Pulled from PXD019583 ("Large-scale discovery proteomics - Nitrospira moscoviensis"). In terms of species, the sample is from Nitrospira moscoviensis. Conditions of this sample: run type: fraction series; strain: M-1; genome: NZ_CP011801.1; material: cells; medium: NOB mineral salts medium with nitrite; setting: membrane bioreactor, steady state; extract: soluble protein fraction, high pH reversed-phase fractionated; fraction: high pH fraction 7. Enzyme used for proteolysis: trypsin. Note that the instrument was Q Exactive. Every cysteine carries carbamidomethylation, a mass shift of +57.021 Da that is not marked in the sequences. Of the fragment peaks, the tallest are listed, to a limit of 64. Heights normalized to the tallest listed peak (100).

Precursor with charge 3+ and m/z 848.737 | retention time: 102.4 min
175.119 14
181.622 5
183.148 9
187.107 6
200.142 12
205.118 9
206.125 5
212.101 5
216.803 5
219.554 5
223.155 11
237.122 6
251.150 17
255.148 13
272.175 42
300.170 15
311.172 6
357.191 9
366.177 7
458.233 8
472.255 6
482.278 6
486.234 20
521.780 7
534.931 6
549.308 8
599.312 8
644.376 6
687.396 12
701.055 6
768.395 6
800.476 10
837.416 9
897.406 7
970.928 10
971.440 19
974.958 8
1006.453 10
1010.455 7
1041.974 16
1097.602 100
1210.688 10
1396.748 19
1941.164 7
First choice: HIDTSTLSVDEVVEHMM[+15.9949]AAVSAVS
Assignment confidence: 55%
Close rivals: HIDTSTLSVDEVVEHM[+15.9949]MAAVSAVS - 35%
These differ only in where the modification sits.
Neutral mass: 2543.189 Da
Peak identities, taking the likeliest candidate: 187.107 [y2-H2O]; 205.118 [y2]; 223.155 [a2]; 251.150 [b2]; 366.177 [b3]; 768.395 [b7]; 837.416 [b8-H2O]; 897.406 [b16²⁺]; 970.928 [b17²⁺]; 1006.453 [b18²⁺]; 1041.974 [b19²⁺]
Likely interfering peptide: WLGEIPAEIWQVVR/2 at m/z 848.46, with 175.119 [y1]; 300.170 [b2]; 357.191 [b3]; 486.234 [b4]; 687.396 [y5]; 800.476 [y6]; 1097.602 [y9]; 1210.688 [y10]; 1396.748 [y12]